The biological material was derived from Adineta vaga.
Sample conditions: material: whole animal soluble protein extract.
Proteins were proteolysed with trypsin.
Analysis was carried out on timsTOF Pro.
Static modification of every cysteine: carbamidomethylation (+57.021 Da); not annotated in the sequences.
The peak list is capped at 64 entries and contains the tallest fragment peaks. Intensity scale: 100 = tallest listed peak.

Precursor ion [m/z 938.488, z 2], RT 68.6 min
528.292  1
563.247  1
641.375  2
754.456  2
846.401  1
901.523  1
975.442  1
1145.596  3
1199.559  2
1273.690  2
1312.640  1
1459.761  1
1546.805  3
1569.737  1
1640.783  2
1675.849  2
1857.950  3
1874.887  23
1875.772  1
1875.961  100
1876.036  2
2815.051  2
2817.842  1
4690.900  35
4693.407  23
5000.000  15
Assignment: SLESWKDEFLIQAGPR
Certainty: 90%
Modified residues: none; Monoisotopic mass: 1874.9527 Da; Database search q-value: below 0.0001; Order not fixed by the main ion series: S1-L2, Q12-R16
Interpreted peaks:
m/z 528.292: y5
m/z 641.375: y6 +I
m/z 754.456: y7 +L
m/z 901.523: y8 +F
m/z 1145.596: y10 +DE
m/z 1273.690: y11 +K
m/z 1459.761: y12 +W
m/z 1546.805: y13 +S
m/z 1675.849: y14 +E
m/z 846.401: b7
m/z 975.442: b8 +E
m/z 1875.961: prec